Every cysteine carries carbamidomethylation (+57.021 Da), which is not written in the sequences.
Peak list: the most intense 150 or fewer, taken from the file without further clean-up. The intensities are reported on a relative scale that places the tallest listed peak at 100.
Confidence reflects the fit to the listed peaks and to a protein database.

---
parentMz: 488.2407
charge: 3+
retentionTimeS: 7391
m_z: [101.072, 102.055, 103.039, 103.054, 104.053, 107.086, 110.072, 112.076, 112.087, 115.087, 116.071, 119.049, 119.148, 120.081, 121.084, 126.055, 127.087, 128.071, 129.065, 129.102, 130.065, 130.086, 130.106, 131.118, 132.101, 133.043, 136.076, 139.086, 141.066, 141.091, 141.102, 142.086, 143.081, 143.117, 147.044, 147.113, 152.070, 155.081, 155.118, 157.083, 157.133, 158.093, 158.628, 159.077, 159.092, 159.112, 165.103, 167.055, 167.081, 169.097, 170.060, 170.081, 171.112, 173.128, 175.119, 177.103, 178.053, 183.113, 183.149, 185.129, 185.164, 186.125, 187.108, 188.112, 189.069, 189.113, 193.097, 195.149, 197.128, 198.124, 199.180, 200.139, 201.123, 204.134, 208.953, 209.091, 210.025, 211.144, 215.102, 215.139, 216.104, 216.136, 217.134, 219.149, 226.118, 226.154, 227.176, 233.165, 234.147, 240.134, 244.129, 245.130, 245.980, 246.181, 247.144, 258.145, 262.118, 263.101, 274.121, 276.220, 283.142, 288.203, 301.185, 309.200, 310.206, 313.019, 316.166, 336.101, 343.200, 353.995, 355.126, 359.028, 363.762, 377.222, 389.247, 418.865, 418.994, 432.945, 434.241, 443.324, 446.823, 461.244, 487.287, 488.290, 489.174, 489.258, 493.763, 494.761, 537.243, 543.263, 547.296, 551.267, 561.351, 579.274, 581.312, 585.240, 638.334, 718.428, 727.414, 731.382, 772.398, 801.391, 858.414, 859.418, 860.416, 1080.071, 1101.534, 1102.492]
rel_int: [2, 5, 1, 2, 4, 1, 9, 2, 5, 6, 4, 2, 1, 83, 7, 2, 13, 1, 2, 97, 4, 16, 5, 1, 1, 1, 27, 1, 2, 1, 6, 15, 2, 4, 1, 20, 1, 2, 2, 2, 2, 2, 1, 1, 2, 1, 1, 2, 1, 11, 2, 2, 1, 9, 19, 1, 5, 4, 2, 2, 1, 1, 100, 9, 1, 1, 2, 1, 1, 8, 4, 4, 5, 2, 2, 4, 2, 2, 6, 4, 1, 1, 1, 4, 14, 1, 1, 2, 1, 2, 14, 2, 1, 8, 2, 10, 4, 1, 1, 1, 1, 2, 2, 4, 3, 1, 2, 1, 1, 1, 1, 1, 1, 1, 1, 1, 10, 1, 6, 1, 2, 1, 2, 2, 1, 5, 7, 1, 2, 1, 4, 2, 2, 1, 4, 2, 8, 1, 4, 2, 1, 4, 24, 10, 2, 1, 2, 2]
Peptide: DVFN(deam)KGYGFGMVK
Confidence: very strong
PTMs: deamidation on N4; Theoretical neutral mass: 1461.6962 Da; Precursor error: +2.8 ppm; Bonds covered: 11 of 12; Taxon: Homo sapiens; Measured neutral mass: 1461.700 Da; Order not fixed by the main ion series: D1-V2
Ions assigned: 187.108 -> a2, 129.102 -> y1-H2O, 120.081 -> F immonium, 136.076 -> Y immonium, 858.414 -> y8, 147.113 -> y1, 130.086 -> y1-NH3, 244.129 -> int(N(deam)K), 859.418 -> y8 isotope, 188.112 -> a2 isotope, 246.181 -> y2, 638.334 -> y6, 493.763 -> y9^2, 121.084 -> F immonium isotope, 434.241 -> y4, 215.102 -> b2, 130.106 -> y1-H2O isotope, 262.118 -> int(GFG), 581.312 -> y5, 219.149 -> int(VF-CO), 104.053 -> M immonium, 801.391 -> y7, 860.416 -> y8 2nd isotope, 247.144 -> int(VF), 245.130 -> int(N(deam)K) isotope, 551.267 -> y10^2, 1101.534 -> y10, 216.136 -> int(N(deam)K-CO), 189.113 -> y3^2, 186.125 -> int(KG), 263.101 -> int(FN(deam)), 216.104 -> b2 isotope, 377.222 -> y3, 189.069 -> int(GM)

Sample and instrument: The sample comes from Homo sapiens. Recorded for this sample: material: peripheral blood mononuclear cells; treatment: inflammatory stimulation plus dexamethasone; extract: nuclear proteins; method: Q Exactive LC-MS/MS. Cleaved with trypsin. Fragmentation was done with HCD.